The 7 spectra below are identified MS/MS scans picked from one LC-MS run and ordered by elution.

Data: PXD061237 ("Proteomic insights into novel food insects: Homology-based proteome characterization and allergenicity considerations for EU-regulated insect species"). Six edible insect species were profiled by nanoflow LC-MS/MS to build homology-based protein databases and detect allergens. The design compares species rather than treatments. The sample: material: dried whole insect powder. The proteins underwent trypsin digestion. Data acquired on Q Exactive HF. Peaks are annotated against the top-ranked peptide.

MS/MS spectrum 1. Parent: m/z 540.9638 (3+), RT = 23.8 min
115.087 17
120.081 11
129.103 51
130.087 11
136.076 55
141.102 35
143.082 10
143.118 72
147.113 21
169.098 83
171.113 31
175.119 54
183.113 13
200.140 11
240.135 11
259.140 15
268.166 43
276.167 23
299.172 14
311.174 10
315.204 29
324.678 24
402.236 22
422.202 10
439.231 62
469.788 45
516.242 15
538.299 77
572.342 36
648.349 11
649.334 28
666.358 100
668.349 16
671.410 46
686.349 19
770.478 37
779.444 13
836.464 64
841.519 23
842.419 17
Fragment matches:
  175.119 y1 +R
  276.167 y2 +T
  439.231 y3 +Y
  538.299 y4 +V
  666.358 y5 +Q
  779.444 y6 +I
  836.464 y7 +G
  171.113 b2 +AV
  686.349 b7
  259.140 y2-NH3
  422.202 y3-NH3
  648.349 y5-H2O
  649.334 y5-NH3
  324.678 y5-H2O++
  141.102 b3-H2O++
  143.118 a2
  299.172 GIQ internal
  136.076 imm(Y)
Candidate: AVKNADSVGIQVYTR (near certain, 99%)
Molecular formula: C70H117N21O23
Error: +4.0 ppm
Observed mass: 1619.870 Da

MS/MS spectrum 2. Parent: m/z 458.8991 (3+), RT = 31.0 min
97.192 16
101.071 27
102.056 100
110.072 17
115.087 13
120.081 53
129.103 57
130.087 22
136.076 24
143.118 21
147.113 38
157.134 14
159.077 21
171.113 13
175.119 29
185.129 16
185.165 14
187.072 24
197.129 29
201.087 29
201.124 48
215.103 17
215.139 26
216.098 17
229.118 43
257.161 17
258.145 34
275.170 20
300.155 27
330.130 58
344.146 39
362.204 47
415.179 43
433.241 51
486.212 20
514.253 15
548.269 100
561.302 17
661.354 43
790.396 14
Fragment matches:
  147.113 y1 +K
  275.170 y2 +Q
  362.204 y3 +S
  433.241 y4 +A
  548.269 y5 +D
  661.354 y6 +L
  790.396 y7 +E
  215.103 b2 +VD
  330.130 b3 +D
  514.253 b5 +LA
  129.103 y1-H2O
  130.087 y1-NH3
  257.161 y2-H2O
  258.145 y2-NH3
  300.155 DLA internal
  344.146 DDL internal
  101.071 imm(Q)
  102.056 imm(E)
Candidate: VDDLAAELDASQK (near certain, 99%)
Molecular formula: C57H95N15O24
Error: +5.8 ppm
Observed mass: 1373.675 Da

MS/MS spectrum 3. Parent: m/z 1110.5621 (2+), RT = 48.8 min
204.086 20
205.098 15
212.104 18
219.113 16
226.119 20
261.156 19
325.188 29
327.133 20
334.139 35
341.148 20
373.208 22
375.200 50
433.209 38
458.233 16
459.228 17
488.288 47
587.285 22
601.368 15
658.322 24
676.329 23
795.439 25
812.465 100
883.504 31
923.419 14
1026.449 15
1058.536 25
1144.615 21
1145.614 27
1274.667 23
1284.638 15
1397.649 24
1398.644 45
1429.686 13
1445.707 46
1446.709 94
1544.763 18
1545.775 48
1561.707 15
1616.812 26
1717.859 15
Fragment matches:
  261.156 y2 +NK
  375.200 y3 +N
  488.288 y4 +L
  601.368 y5 +I
  812.465 y7 +PN
  883.504 y8 +A
  1144.615 y11 +GGF
  1445.707 y14 +GDE
  1544.763 y15 +V
  205.098 b2 +FG
  433.209 b4 +LD
  676.329 b7 +ATA
  795.439 y7-NH3
  587.285 b6-H2O
  658.322 b7-H2O
  212.104 PN internal
  219.113 FA internal
  325.188 PNI internal
  1145.614 y11 13C
Candidate: FGLDATAVGDEGGFAPNILNNK (near certain, 99%)
Molecular formula: C98H150N26O33
Error: +10.7 ppm
Observed mass: 2219.110 Da

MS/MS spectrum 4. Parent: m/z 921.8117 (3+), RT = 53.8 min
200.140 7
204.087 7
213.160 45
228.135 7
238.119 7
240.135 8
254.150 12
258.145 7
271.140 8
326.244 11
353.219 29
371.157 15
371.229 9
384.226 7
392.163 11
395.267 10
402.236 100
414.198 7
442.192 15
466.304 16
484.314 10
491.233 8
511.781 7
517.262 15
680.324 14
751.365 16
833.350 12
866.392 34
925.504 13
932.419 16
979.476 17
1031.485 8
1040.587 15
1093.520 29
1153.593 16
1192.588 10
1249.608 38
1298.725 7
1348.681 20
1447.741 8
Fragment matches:
  402.236 y4
  517.262 y5 +D
  680.324 y6 +Y
  751.365 y7 +A
  866.392 y8 +D
  979.476 y9 +L
  1093.520 y10 +N
  1192.588 y11 +V
  1249.608 y12 +G
  1348.681 y13 +V
  1447.741 y14 +V
  213.160 b2 +VI
  326.244 b3 +I
  484.314 b5 +SA
  925.504 b10
  1153.593 b12 +PM
  200.140 y2-H2O
  384.226 y4-H2O
  395.267 b4-H2O
  466.304 b5-H2O
  228.135 NL internal
  271.140 GVN internal
  371.157 PSAD internal
  392.163 PMY internal
  414.198 NLDA internal
  442.192 PSADA internal
  491.233 PMYV internal
Candidate: VIISAPSADAPMYVVGVNLDAYDPSAK (near certain, 99%)
Molecular formula: C124H195N29O40S
Error: +10.7 ppm
Observed mass: 2762.413 Da

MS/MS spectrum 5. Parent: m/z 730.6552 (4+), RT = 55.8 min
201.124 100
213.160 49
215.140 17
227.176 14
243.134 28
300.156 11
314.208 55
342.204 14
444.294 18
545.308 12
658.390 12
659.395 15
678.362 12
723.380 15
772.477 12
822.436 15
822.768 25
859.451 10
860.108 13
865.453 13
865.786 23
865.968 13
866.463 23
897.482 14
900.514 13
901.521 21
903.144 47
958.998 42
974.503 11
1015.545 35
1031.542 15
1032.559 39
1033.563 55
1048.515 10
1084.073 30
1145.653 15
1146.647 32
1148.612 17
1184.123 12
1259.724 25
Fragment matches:
  444.294 y4
  1048.515 y10
  865.968 y16++
  958.998 y18++ +GE
  1015.545 y19++ +L
  1084.073 y20++ +H
  822.436 y23+++ +VAQ
  865.453 y24+++ +E
  903.144 y25+++ +L
  213.160 b2 +LV
  300.156 EVA internal
  342.204 VLE internal
  822.768 y23+++ 13C
  865.786 y24+++ 13C
  866.463 y16++ 13C
Candidate: LVLEVAQHLGENVVRTIAMDGTEGLVR (very likely, 90%)
Molecular formula: C126H215N37O40S
Error: +9.2 ppm
Observed mass: 2918.592 Da
Probable co-eluting peptide: TVLIMELINNVAK/2 at m/z 729.43, with b2 201.124, b3 314.208, y5 545.308, y6 658.390, y8 900.514

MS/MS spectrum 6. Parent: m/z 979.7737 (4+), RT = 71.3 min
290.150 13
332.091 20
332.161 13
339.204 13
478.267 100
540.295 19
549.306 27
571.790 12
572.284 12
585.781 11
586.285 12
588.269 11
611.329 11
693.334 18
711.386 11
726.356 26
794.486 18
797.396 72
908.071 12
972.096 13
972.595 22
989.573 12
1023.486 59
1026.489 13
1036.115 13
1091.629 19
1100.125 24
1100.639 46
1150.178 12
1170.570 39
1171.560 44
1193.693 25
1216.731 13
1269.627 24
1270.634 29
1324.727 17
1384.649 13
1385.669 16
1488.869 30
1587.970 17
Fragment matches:
  478.267 y4
  549.306 y5 +A
  989.573 y9
  1216.731 y11 +KV
  1100.125 y20++
  290.150 b3 +FAA
  540.295 b5 +IH
  611.329 b6 +A
  726.356 b7 +D
  797.396 b8 +A
  1023.486 b10 +PE
  1170.570 b11 +F
  585.781 b11++
  1269.627 b12 +V
  1384.649 b13 +D
  1091.629 y20-NH3++
  332.161 APY internal
  588.269 PEFVD internal
  586.285 b11++ 13C
  1270.634 b12 13C
Candidate: FAAIHADAPEFVDM(ox)SVEQEILVTGIKVVDLLAPYAK (very likely, 90%)
Molecular formula: C180H283N41O54S
Error: +7.1 ppm
Observed mass: 3915.066 Da

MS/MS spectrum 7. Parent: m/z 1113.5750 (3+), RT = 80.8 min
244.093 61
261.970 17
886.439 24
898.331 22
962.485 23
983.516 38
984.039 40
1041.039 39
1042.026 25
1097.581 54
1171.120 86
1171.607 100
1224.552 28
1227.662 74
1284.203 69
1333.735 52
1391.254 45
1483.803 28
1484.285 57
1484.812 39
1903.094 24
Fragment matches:
  1041.039 y19++
  1097.581 y20++ +I
  1171.120 y21++ +F
  1227.662 y22++ +L
  1284.203 y23++ +L
  1333.735 y24++ +V
  1391.254 y25++ +D
  1483.803 y27++ +GQ
  244.093 b2 +DQ
Candidate: DQEGQDVLLFIDNIFRFTQAGSEVSALLGR (very likely, 90%)
Molecular formula: C148H232N40O48
Error: +2.7 ppm
Observed mass: 3337.703 Da